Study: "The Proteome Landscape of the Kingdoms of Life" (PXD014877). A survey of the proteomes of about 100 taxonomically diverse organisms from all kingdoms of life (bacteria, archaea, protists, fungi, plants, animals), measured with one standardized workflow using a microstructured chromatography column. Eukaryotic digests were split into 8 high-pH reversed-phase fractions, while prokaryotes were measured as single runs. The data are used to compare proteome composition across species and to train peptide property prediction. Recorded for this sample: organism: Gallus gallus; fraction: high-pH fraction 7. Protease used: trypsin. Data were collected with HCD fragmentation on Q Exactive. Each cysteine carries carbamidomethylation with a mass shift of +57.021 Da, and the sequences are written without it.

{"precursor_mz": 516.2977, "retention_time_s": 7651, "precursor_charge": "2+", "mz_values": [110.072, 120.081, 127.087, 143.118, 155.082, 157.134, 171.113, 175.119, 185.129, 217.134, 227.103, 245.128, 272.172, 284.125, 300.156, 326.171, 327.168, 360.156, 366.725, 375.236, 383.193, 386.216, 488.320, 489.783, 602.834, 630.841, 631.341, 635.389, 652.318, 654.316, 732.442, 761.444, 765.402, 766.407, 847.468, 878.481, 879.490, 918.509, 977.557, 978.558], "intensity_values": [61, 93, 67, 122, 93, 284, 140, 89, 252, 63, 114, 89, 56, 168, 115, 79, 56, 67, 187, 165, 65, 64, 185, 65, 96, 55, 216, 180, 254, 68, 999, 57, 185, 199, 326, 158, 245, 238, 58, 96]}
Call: IADPFILSR [99%]
PTMs: none
Formula: C48H78N12O13
Precursor error: -0.3 ppm
Share of listed intensity explained: 56%
Backbone bonds with an ion: 7 of 8
Stretches of unproven order: L7-S8
Marked peaks:
732.442  y6
847.468  y7
157.134  a2
185.129  b2
918.509  y8
366.725  y6^2+
488.320  y4
635.389  y5
284.125  int ADP
375.236  y3
300.156  b3
120.081  immonium F
175.119  y1
245.128  y2-17
360.156  int DPF
Further peaks fit a co-eluting peptide: LGLGPEVLLHENPR/3 at m/z 515.29, with b2 171.113, y2 272.172, y3 386.216, y5 652.318, y6 765.402, y7 878.481, y8 977.557